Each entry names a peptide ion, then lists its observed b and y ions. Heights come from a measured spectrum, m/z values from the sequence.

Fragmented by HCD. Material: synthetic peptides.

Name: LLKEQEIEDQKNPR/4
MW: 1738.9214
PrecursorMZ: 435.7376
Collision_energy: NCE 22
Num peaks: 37
175.1190 1 y1
193.6110 1 y3^2
227.1754 5 b2
242.6601 1 b4^2
257.6584 1 y4^2
272.1717 2 y2
306.6894 1 b5^2
321.6877 15 y5^2
333.8455 1 y8^3
355.2704 1 b3
371.2107 2 b6^2
379.2012 2 y6^2
386.2146 4 y3
419.5458 1 y10^3
427.7527 1 b7^2
443.7225 6 y7^2
452.2453 1 b11^3
462.5600 1 y11^3
484.3130 1 b4
490.2596 1 b12^3
492.2740 1 b8^2
500.2645 10 y8^2
505.2584 62 y12^3
514.3096 1 y4
542.9531 100 y13^3
549.7875 7 b9^2
564.7858 4 y9^2
612.3715 1 b5
628.8151 1 y10^2
642.3682 1 y5
677.8643 1 b11^2
693.3364 8 y11^2
741.4141 3 b6
757.3839 1 y12^2
757.3951 1 y6
854.4982 1 b7
886.4377 1 y7

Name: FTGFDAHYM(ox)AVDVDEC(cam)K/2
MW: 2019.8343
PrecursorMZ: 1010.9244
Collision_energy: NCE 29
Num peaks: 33
147.1128 17 y1
249.1234 23 b2
306.1448 11 b3
307.1435 100 y2
436.1860 44 y3
551.2130 59 y4
568.2402 13 b5
639.2773 6 b6
650.2814 64 y5
686.2874 7 b12^2
691.7894 27 y11^2
727.3079 30 y12^2
765.3083 59 y6
776.3362 57 b7
784.8214 7 y13^2
858.3557 5 y14^2
864.3768 24 y7
886.8663 29 y15^2
935.4139 38 y8
937.3902 17 y16^2
939.3995 40 b8
1082.4492 26 y9
1086.4349 19 b9
1157.4720 19 b10
1245.5126 35 y10
1256.5405 29 b11
1371.5674 29 b12
1382.5715 29 y11
1453.6086 5 y12
1470.6359 14 b13
1568.6356 6 y13
1585.6627 16 b14
1714.7053 15 b15

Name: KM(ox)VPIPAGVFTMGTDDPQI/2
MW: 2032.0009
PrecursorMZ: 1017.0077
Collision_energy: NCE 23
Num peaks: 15
260.1605 9 y2
357.2133 100 y3
375.2061 7 b3
472.2402 14 y4
585.3429 35 b5
745.3363 16 y7
753.4327 8 b7
838.9048 7 b16^2
887.4312 8 b17^2
909.5226 11 b9
951.4604 42 b18^2
1124.4928 9 y10
1157.6387 8 b11
1288.6792 8 b12
1448.6726 11 y14

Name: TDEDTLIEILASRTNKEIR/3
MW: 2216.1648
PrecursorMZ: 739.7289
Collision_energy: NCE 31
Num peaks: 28
175.1190 10 y1
217.0819 80 b2
273.1739 1 y4^2
288.2030 27 y2
346.1245 20 b3
417.2456 1 y3
458.7698 1 y7^2
461.1514 17 b4
502.2858 5 y8^2
537.8044 14 y9^2
545.3406 1 y4
562.1991 11 b5
594.3464 15 y10^2
650.8884 25 y11^2
659.3835 1 y5
675.2832 8 b6
715.4097 72 y12^2
760.4312 1 y6
771.9517 100 y13^2
788.3672 2 b7
828.4938 52 y14^2
879.0176 48 y15^2
917.4099 1 b8
936.5311 46 y16^2
965.4918 1 b17^2
1001.0524 61 y17^2
1030.4939 1 b9
1058.5659 19 y18^2

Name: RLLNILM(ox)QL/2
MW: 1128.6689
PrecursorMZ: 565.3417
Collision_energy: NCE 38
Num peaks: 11
132.1019 13 y1
260.1605 9 y2
270.1924 6 b2
362.2474 4 b6^2
383.2765 8 b3
407.1959 8 y3
497.3195 50 b4
610.4035 100 b5
723.4875 80 b6
870.5229 21 b7
998.5815 3 b8